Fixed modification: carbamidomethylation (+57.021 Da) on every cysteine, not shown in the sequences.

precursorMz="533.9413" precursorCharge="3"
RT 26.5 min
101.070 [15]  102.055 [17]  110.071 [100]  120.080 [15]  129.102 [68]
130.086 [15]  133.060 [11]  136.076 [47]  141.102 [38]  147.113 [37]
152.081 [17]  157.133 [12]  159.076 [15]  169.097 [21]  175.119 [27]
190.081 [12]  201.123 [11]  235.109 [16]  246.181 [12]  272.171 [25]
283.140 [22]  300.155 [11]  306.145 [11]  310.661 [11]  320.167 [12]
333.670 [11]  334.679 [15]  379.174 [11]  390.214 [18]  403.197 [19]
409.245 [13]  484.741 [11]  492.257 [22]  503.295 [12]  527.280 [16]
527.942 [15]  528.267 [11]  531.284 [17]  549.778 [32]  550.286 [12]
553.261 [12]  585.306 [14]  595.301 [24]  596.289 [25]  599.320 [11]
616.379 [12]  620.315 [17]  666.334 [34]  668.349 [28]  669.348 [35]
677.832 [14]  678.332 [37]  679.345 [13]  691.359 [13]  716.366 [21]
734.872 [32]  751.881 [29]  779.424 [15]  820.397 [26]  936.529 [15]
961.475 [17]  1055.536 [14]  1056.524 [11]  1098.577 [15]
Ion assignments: {"147.113": "y1 +K", "246.181": "y2 +V", "409.245": "y3 +Y", "549.778": "y9 2+", "599.320": "y10 2+ +V", "716.366": "y12 2+ +YA", "751.881": "y13 2+ +A", "169.097": "b2 +PA", "403.197": "b4 +YA", "320.167": "b6 2+ +VH", "596.289": "b11 2+", "677.832": "b12 2+ +Y", "129.102": "y1-H2O", "130.086": "y1-NH3", "678.332": "b7-H2O", "141.102": "a2", "527.942": "p-H2O 3+", "528.267": "p-NH3 3+", "306.145": "internal AYA", "110.071": "H immonium", "136.076": "Y immonium"}
Putative IDs:
1. PAYAVHGNMLHYVK	high
Share of listed intensity explained: 45%
Species: Homo sapiens
Measured neutral mass: 1598.802 Da
Order taken from the database: Y3-A4, G7-H11

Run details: Source organism: Homo sapiens. Proteins were cut into peptides with trypsin. Fragmented by HCD.